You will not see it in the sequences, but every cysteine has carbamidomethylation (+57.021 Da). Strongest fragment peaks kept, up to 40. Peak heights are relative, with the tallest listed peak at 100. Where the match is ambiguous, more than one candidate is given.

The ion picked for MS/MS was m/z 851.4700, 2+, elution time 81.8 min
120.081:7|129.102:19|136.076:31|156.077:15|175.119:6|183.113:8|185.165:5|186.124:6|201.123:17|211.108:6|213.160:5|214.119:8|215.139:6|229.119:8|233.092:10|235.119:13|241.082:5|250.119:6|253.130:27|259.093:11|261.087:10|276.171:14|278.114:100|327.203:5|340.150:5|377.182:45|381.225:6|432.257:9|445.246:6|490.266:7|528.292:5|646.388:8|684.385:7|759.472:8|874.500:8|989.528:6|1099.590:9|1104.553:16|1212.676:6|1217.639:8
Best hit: YNVIITTNVGVFKPH [secure]
Calculated mass: 1700.9250 Da
Mass error: +0.3 ppm
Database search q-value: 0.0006
Precursor neutral mass: 1700.925 Da
Peaks accounted for: 120.081 [F immonium] | 136.076 [Y immonium] | 156.077 [y1] | 185.165 [internal VI-CO] | 186.124 [internal NV-CO] | 213.160 [internal VI] | 214.119 [internal NV] | 215.139 [internal IT] | 235.119 [y2-H2O] | 250.119 [a2] | 253.130 [y2] | 261.087 [b2-NH3] | 276.171 [internal FK] | 278.114 [b2] | 327.203 [internal NVI] | 377.182 [b3] | 381.225 [y3] | 432.257 [internal GVFK] | 490.266 [b4] | 528.292 [y4] | 684.385 [y6] | 1099.590 [y10] | 1212.676 [y11]

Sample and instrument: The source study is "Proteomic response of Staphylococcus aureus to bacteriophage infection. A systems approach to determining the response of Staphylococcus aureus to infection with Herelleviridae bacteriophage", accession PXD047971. Taxon: Staphylococcus aureus. The sample: strain: SA191REV (sequence type 239); material: cells; medium: LB. Proteolysis was carried out with trypsin. Recorded on Q Exactive HF.